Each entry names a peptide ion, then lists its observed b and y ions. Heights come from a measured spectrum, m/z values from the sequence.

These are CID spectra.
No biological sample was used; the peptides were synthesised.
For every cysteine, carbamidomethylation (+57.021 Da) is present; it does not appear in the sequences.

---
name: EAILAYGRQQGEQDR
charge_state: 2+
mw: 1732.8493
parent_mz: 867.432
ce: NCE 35
mass: [314.171, 418.204, 498.292, 508.747, 537.258, 547.247, 604.269, 618.789, 654.308, 661.356, 710.850, 732.327, 767.392, 802.911, 860.386, 874.478, 1002.537, 1130.595, 1187.617, 1316.659, 1444.718, 1559.745]
h: [75, 275, 25, 25, 50, 25, 200, 50, 50, 25, 75, 125, 50, 924, 75, 100, 100, 175, 100, 425, 50, 999]
assignment: ["b3", "y3", "b5", "y8 2+", "y9 2+", "y4", "y5", "y10 2+", "y11 2+", "b6", "y12 2+", "y6", "y13 2+", "y14 2+", "y7", "b8", "b9", "b10", "b11", "b12", "b13", "b14"]

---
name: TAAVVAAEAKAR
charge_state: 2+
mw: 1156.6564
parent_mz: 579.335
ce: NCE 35
mass: [173.092, 175.119, 244.129, 246.156, 323.188, 343.198, 358.706, 374.251, 408.240, 442.266, 445.288, 456.761, 457.775, 492.280, 493.293, 513.303, 528.812, 574.331, 584.340, 645.368, 713.383, 716.405, 784.420, 815.473, 912.515, 914.542, 983.552, 985.579]
h: [60, 60, 270, 80, 10, 290, 40, 90, 160, 130, 230, 80, 210, 40, 689, 150, 120, 110, 10, 549, 60, 999, 40, 999, 20, 130, 90, 100]
assignment: ["b2", "y1", "b3", "y2", "y6 2+", "b4", "y7 2+", "y3", "y8 2+", "b5", "y4", "b10 2+", "y9 2+", "b11 2+", "y10 2+", "b6", "y11 2+", "y5", "b7", "y6", "b8", "y7", "b9", "y8", "b10", "y9", "b11", "y10"]

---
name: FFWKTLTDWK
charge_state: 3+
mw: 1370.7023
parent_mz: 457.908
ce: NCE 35
mass: [275.137, 295.144, 333.192, 412.229, 446.250, 448.219, 481.223, 520.266, 539.290, 549.267, 609.318, 613.306, 662.351, 710.366, 763.398]
h: [10, 190, 270, 50, 50, 100, 20, 150, 999, 110, 20, 210, 10, 20, 30]
assignment: ["y4 2+", "b2", "y2", "b6 2+", "y7 2+", "y3", "b3", "b8 2+", "y8 2+", "y4", "b4", "b9 2+", "y5", "b5", "y6"]

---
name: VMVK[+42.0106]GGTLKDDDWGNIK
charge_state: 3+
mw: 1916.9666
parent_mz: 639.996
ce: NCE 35
mass: [231.116, 330.185, 431.261, 500.290, 536.297, 545.762, 557.312, 593.810, 602.304, 614.333, 617.341, 651.324, 681.338, 709.849, 732.367, 794.902, 828.465, 829.896, 844.436, 847.394, 909.956, 962.421, 1071.587]
h: [60, 20, 20, 40, 30, 20, 30, 20, 10, 20, 70, 20, 30, 140, 10, 120, 10, 20, 999, 10, 120, 30, 10]
assignment: ["b2", "b3", "y4", "b4", "b10 2+", "y9 2+", "b5", "b11 2+", "y10 2+", "b6", "y5", "b12 2+", "y12 2+", "y13 2+", "y6", "y14 2+", "b8", "b15 2+", "y15 2+", "y7", "y16 2+", "y8", "b10"]

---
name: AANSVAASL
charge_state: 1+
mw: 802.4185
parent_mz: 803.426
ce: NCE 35
mass: [257.124, 344.156, 361.208, 443.225, 460.277, 514.262, 547.309, 585.299, 661.352, 672.331, 732.389]
h: [33, 44, 22, 355, 78, 322, 67, 799, 211, 999, 22]
assignment: ["b3", "b4", "y4", "b5", "y5", "b6", "y6", "b7", "y7", "b8", "y8"]

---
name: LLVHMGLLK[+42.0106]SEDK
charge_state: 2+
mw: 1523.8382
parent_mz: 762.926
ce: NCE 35
mass: [227.175, 262.140, 326.244, 391.182, 439.270, 463.303, 478.214, 594.343, 600.308, 632.360, 648.320, 649.842, 651.365, 689.874, 706.384, 874.488, 877.533, 931.509, 1047.638, 1062.550, 1134.670, 1199.609, 1263.713, 1298.677, 1378.740]
h: [30, 70, 10, 20, 20, 150, 230, 370, 959, 30, 230, 559, 120, 30, 120, 90, 170, 999, 280, 759, 60, 340, 120, 100, 130]
assignment: ["b2", "y2", "b3", "y3", "b8 2+", "b4", "y4", "b5", "y10 2+", "b11 2+", "y5", "y11 2+", "b6", "b12 2+", "y12 2+", "y7", "b8", "y8", "b9", "y9", "b10", "y10", "b11", "y11", "b12"]

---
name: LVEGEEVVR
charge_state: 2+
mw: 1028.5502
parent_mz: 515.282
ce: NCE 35
mass: [175.119, 213.160, 274.187, 342.202, 373.256, 399.224, 409.206, 458.740, 502.298, 528.266, 631.341, 657.309, 688.362, 756.377, 817.405, 855.446, 916.473]
h: [30, 260, 70, 70, 40, 10, 80, 40, 60, 20, 30, 20, 290, 30, 999, 40, 20]
assignment: ["y1", "b2", "y2", "b3", "y3", "b4", "y7 2+", "y8 2+", "y4", "b5", "y5", "b6", "y6", "b7", "y7", "b8", "y8"]

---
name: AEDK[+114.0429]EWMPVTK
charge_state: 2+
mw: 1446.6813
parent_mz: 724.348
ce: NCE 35
mass: [248.160, 316.114, 347.229, 444.282, 445.726, 551.237, 558.252, 566.795, 575.322, 600.771, 624.308, 651.295, 687.294, 688.829, 761.401, 873.374, 890.444, 1004.414, 1101.467, 1132.582, 1200.535, 1247.609, 1301.583]
h: [100, 30, 20, 999, 140, 20, 140, 210, 360, 10, 360, 40, 230, 80, 330, 240, 290, 769, 20, 30, 120, 40, 110]
assignment: ["y2", "b3", "y3", "y4", "y7 2+", "b8 2+", "b4", "y8 2+", "y5", "b9 2+", "y9 2+", "b10 2+", "b5", "y10 2+", "y6", "b6", "y7", "b7", "b8", "y8", "b9", "y9", "b10"]

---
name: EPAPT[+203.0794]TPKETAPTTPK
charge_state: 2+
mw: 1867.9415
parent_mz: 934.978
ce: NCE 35
mass: [345.213, 395.193, 535.298, 543.314, 585.822, 614.351, 628.306, 663.825, 699.320, 712.351, 715.398, 737.885, 786.412, 800.367, 813.399, 821.930, 844.441, 870.457, 897.420, 972.536, 1025.515, 1069.589, 1154.558, 1170.636, 1255.605, 1326.642, 1423.695, 1474.764, 1524.743, 1571.816, 1625.791, 1642.853]
h: [50, 10, 40, 400, 30, 80, 20, 20, 10, 20, 140, 30, 999, 20, 20, 310, 120, 929, 30, 20, 20, 659, 10, 200, 20, 80, 80, 20, 10, 120, 60, 40]
assignment: ["y3", "b4", "y10 2+", "y5", "y11 2+", "y6", "b10 2+", "b11 2+", "b5", "b12 2+", "y7", "y12 2+", "y13 2+", "b6", "b14 2+", "y14 2+", "y8", "y15 2+", "b7", "y9", "b8", "y10", "b9", "y11", "b10", "b11", "b12", "y12", "b13", "y13", "b14", "y14"]

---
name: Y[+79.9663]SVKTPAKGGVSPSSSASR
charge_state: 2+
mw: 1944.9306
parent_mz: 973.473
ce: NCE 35
mass: [331.069, 430.137, 507.252, 535.258, 558.232, 560.291, 595.810, 628.308, 644.336, 659.280, 676.834, 691.337, 694.860, 720.350, 756.333, 758.908, 778.369, 808.442, 827.370, 877.437, 886.417, 934.459, 955.465, 991.480, 1069.508, 1119.575, 1168.576, 1190.612, 1255.608, 1287.665, 1352.661, 1388.713, 1526.725]
h: [10, 20, 30, 10, 70, 20, 10, 20, 40, 50, 10, 230, 50, 10, 20, 120, 170, 100, 90, 90, 30, 170, 999, 310, 10, 90, 110, 10, 80, 659, 40, 290, 10]
assignment: ["b2", "b3", "y5", "b10 2+", "b4", "y12 2+", "y13 2+", "b12 2+", "y14 2+", "b5", "b13 2+", "y7", "y15 2+", "b14 2+", "b6", "y16 2+", "y8", "y17 2+", "b7", "y9", "b18 2+", "y10", "b8", "y11", "b10", "y12", "b11", "y13", "b12", "y14", "b13", "y15", "b15"]

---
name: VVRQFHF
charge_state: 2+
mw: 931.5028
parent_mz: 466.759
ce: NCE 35
mass: [166.086, 199.144, 303.145, 355.245, 367.690, 384.219, 417.224, 450.214, 483.304, 630.372, 734.373, 767.431]
h: [29, 14, 101, 29, 29, 999, 43, 43, 29, 275, 58, 101]
assignment: ["y1", "b2", "y2", "b3", "y5 2+", "b6 2+", "y6 2+", "y3", "b4", "b5", "y5", "b6"]

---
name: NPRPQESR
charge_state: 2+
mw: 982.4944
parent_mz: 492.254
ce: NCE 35
mass: [175.119, 212.103, 262.151, 368.204, 386.707, 391.194, 405.199, 435.233, 465.257, 593.315, 616.305, 722.358, 772.406, 809.390, 869.459]
h: [89, 22, 888, 89, 266, 22, 44, 222, 89, 44, 311, 999, 89, 89, 44]
assignment: ["y1", "b2", "y2", "b3", "y6 2+", "y3", "b7 2+", "y7 2+", "b4", "b5", "y5", "b6", "y6", "b7", "y7"]

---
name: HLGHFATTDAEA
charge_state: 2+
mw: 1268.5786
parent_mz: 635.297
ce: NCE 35
mass: [251.150, 290.135, 382.696, 433.219, 445.231, 481.714, 490.733, 506.209, 510.225, 526.251, 590.773, 592.299, 607.257, 663.336, 678.294, 764.384, 825.362, 865.432, 962.421, 980.458, 1019.443, 1051.496]
h: [20, 30, 10, 20, 20, 20, 120, 20, 20, 310, 999, 80, 120, 60, 10, 50, 20, 30, 30, 60, 40, 80]
assignment: ["b2", "y3", "b7 2+", "b8 2+", "b4", "y9 2+", "b9 2+", "y5", "y10 2+", "b10 2+", "b11 2+", "b5", "y6", "b6", "y7", "b7", "y8", "b8", "y9", "b9", "y10", "b10"]

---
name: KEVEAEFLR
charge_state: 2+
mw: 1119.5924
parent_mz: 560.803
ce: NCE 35
mass: [175.119, 258.145, 288.203, 357.213, 382.701, 432.235, 435.271, 486.256, 496.756, 564.314, 635.351, 686.336, 764.394, 833.404, 863.462, 946.488, 992.505]
h: [40, 80, 30, 90, 10, 10, 230, 160, 10, 30, 460, 80, 519, 20, 999, 60, 869]
assignment: ["y1", "b2", "y2", "b3", "y6 2+", "y7 2+", "y3", "b4", "y8 2+", "y4", "y5", "b6", "y6", "b7", "y7", "b8", "y8"]